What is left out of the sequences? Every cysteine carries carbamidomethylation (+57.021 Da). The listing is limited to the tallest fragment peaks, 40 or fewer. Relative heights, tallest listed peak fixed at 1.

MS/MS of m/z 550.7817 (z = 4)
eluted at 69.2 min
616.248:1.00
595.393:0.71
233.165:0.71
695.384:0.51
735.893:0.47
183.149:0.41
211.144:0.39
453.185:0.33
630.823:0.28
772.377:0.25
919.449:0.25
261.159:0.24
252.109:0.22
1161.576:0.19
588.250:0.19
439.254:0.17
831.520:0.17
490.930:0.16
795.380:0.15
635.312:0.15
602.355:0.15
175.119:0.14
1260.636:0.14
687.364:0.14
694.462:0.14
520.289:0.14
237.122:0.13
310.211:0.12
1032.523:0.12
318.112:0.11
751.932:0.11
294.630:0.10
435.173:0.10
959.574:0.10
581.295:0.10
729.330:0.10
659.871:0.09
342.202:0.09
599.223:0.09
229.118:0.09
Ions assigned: 616.25: b5, 233.17: internal-LF-CO, 735.89: y12(2+), 183.15: internal-IP-CO, 211.14: internal-IP, 453.19: b4, 630.82: y10(2+), 772.38: y6, 919.45: y7, 261.16: internal-LF, 252.11: b2, 1161.58: y9, 588.25: a5, 439.25: internal-PLVE, 490.93: y12(3+), 635.31: y5, 175.12: y1, 1260.64: y10, 687.36: y11(2+), 520.29: y4, 310.21: internal-PLV, 1032.52: y8, 435.17: b4-H2O, 581.30: y9(2+), 729.33: b6, 342.20: internal-LVE, 599.22: b5-NH3, 229.12: internal-VE
Best hit: NHSNYIPLVELFHDTIMR picked at isotope +1
Assignment confidence: fairly confident
PTMs: none
Share of listed intensity explained: 73%
Bonds covered: 13 of 17
Measured neutral mass: 2199.098 Da (M+1 peak)

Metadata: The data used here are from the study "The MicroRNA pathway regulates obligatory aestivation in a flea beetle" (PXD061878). The sample material stems from Psylliodes chrysocephalus. Experimental condition: material: whole body, adult females (pool of 4). Protease: trypsin. The spectra come from Q Exactive, and fragmentation was by HCD.